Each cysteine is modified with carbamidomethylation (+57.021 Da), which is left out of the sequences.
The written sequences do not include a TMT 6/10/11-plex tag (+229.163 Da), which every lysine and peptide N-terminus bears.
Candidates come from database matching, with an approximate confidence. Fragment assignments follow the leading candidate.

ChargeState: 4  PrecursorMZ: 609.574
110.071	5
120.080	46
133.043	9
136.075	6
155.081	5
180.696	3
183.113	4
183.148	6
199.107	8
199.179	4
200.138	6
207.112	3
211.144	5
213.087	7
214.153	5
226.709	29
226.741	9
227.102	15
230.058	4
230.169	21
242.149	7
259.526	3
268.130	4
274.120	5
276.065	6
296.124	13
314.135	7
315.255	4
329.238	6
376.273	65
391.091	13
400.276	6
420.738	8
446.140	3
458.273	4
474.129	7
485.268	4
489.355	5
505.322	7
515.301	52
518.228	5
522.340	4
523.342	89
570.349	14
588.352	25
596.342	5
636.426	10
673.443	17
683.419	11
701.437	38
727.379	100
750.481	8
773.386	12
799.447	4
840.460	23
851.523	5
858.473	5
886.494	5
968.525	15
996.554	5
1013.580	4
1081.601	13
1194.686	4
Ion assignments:
ion	m/z
Imm-F	120.080
Imm-C(cam)	133.043
internal DP	213.087
internal IQ-CO	214.153
intact tag	230.169
internal IQ	242.149
internal IC	274.120
internal CD	276.065
b1	329.238
y1	376.273
internal CDD	391.091
b2	400.276
b3	515.301
y2	523.342
y3	636.426
b5	727.379
y4	750.481
b6	840.460
y5	851.523
b7	968.525
b8	1081.601
b9	1194.686
Suggested sequence: VADPDIQLICDDTNIFK
Probability correct: 99%
Mods: only the fixed ones
Calculated monoisotopic mass: 2434.2820 Da
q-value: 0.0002
Neutral mass: 2434.267 Da
Order not fixed by the main ion series: P4-D5, C10-D12

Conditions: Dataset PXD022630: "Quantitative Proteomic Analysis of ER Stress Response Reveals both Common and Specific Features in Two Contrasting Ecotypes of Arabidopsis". The origin of the sample is Arabidopsis thaliana. The enzyme used for digestion was trypsin. Data were collected with HCD fragmentation on Q Exactive.